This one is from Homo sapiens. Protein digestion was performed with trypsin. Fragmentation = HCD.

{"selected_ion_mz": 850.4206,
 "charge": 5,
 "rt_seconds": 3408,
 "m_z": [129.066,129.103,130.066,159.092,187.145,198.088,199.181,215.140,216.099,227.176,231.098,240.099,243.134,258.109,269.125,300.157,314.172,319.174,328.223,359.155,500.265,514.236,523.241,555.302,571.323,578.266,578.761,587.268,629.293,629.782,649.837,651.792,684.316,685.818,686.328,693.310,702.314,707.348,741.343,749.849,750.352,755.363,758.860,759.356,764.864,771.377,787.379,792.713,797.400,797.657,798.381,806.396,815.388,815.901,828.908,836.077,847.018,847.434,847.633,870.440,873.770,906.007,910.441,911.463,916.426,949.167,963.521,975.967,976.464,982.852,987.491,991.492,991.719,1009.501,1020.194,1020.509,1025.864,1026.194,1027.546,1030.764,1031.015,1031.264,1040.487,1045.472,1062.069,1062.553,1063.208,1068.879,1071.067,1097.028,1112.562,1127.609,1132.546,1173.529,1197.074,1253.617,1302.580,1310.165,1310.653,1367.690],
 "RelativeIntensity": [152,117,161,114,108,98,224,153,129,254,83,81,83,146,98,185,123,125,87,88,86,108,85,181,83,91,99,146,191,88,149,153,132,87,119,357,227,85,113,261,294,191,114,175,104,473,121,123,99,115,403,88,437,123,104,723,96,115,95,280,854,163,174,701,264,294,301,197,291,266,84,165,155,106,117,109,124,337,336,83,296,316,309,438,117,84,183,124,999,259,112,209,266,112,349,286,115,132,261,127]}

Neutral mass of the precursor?
Evaluating 5 × (m/z − 1.00728) gives 4247.067 Da.

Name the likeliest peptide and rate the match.
* GASAGREWTEQETLLLLEALEMYKDDWNKVSEHVGSR, probability 99%

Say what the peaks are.
y3 319.174
y5 555.302
y7 771.377
y8 870.440
y11++ 649.837
y12++ 707.348
y13++ 764.864
y14++ 828.908
y15++ 910.441
y16++ 975.967
y17++ 1040.487
y18++ 1097.028
y19++ 1132.546
y19+++ 755.363
y20++ 1197.074
y20+++ 798.381
y21++ 1253.617
y21+++ 836.077
y22++ 1310.165
y22+++ 873.770
y23+++ 911.463
y24+++ 949.167
y25+++ 982.852
y26+++ 1025.864
b2 129.066
b3 216.099
b6 500.265
b7 629.293
b8 815.388
b9 916.426
b10 1045.472
b10++ 523.241
b11 1173.529
b11++ 587.268
b12 1302.580
b12++ 651.792
b13++ 702.314
b14++ 758.860
b34+++ 1310.653
b3-H2O 198.088
b4-H2O 269.125
b10-H2O++ 514.236
b11-H2O++ 578.266
b11-NH3++ 578.761
b13-H2O++ 693.310
b14-H2O++ 749.849
b14-NH3++ 750.352
b15-H2O++ 806.396
precursor-NH3^5 847.018
internal-TL-CO 187.145
internal-LL-CO 199.181
internal-TL 215.140
internal-LL 227.176
internal-TE 231.098
internal-EQ-H2O 240.099
internal-LE 243.134
internal-EQ 258.109
internal-LEA 314.172
internal-TLL 328.223
internal-TEQ 359.155
imm W 159.092
b14++ 13C 759.356
y16++ 13C 976.464
y26+++ 13C 1026.194

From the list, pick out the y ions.
y3, y5, y7, y8, y11, y12, y13, y14, y15, y16, y17, y18, y19, y20, y21, y22, y23, y24, y25 and y26.

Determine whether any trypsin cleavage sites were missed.
No cut occurred after R6, K24 and K29, so the count is 3.